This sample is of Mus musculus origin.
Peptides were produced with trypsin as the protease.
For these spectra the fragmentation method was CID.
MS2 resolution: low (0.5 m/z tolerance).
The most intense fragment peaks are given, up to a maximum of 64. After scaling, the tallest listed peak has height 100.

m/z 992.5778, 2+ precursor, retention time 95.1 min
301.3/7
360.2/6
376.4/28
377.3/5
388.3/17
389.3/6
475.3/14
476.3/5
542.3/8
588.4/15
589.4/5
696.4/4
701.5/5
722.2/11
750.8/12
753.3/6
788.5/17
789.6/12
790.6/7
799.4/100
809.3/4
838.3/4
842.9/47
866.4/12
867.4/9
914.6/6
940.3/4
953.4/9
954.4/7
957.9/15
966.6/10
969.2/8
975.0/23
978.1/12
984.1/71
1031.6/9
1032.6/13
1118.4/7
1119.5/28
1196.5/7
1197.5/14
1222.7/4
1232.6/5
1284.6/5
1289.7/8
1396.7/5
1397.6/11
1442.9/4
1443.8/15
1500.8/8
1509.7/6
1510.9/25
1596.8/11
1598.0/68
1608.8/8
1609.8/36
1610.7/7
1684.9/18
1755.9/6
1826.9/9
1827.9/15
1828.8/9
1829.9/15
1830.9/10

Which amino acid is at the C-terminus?
That is lysine (K).

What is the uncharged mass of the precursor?
(m/z − 1.00728) × 2 = 1983.141 Da.

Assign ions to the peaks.
376.4 y1 | 475.3 y2 | 588.4 y3 | 701.5 y4 | 788.5 y5 | 1031.6 y8 | 1442.9 y13 | 722.2 y13²⁺ | 750.8 y14²⁺ | 1596.8 y15 | 799.4 y15²⁺ | 842.9 y16²⁺ | 301.3 b1 | 388.3 b2 | 542.3 b4 | 696.4 b6 | 753.3 b7 | 866.4 b8 | 953.4 b9 | 1196.5 b12 | 1396.7 b14 | 1509.7 b15 | 1608.8 b16 | 360.2 a2 | 838.3 a8 | 377.3 y1 isotope | 389.3 b2 isotope | 476.3 y2 isotope | 589.4 y3 isotope | 954.4 b9 isotope

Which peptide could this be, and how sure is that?
(tmt)-ASPGPGGLSGGESLLVK(tmt)
P(correct): 99%

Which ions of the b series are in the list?
b1, b2, b4, b6, b7, b8, b9, b12, b14, b15 and b16.

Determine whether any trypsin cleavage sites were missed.
Missed sites: 0.